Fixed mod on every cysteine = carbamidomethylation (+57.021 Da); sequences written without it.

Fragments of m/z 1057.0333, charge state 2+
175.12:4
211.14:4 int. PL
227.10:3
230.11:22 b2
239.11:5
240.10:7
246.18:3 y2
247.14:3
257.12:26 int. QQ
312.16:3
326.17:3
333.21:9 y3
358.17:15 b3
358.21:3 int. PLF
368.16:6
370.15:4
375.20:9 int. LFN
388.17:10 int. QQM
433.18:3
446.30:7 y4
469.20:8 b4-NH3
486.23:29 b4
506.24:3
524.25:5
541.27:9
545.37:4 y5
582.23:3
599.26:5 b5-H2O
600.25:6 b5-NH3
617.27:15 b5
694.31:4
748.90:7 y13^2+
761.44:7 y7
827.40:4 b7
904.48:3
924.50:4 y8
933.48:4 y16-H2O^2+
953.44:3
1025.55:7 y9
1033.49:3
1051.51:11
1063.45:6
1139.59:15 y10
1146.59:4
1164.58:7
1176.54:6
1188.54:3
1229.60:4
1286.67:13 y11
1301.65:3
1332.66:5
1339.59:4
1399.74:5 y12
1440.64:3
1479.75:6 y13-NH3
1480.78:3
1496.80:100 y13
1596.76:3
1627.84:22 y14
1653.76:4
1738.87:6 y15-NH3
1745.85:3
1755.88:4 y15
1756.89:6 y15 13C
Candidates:
  TQQQMPLFNTYSEVISVK - 99%
Molecular formula: C94H149N23O30S; Calculated monoisotopic mass: 2112.0561 Da; Matched intensity: 73%; Bonds covered: 14 of 17; Source protein: Uncharacterized protein aq_555 (aq_555, O66830); Measured neutral mass: 2112.052 Da; Residues the ladder does not order: T1-Q2, S12-E13, V17-K18
Probable co-eluting peptide: LSEMGVGTYLGELDEETDR (2+), giving y1 175.12, b10 1051.51, y9 1063.45, y10 1176.54, y11 1339.59, y12 1440.64, y15 1653.76

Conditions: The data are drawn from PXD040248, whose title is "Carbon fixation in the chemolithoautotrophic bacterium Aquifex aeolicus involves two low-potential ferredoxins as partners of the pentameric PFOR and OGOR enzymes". Sample origin: Aquifex aeolicus. The sample: strain: VF5; material: cells; medium: SME mineral medium with thiosulfate under H2/CO2; time: late exponential phase; extract: total protein extract (5% SDS), S-Trap digestion. The protease here was trypsin. The mass spectrometer used was Q Exactive, with HCD as the fragmentation method.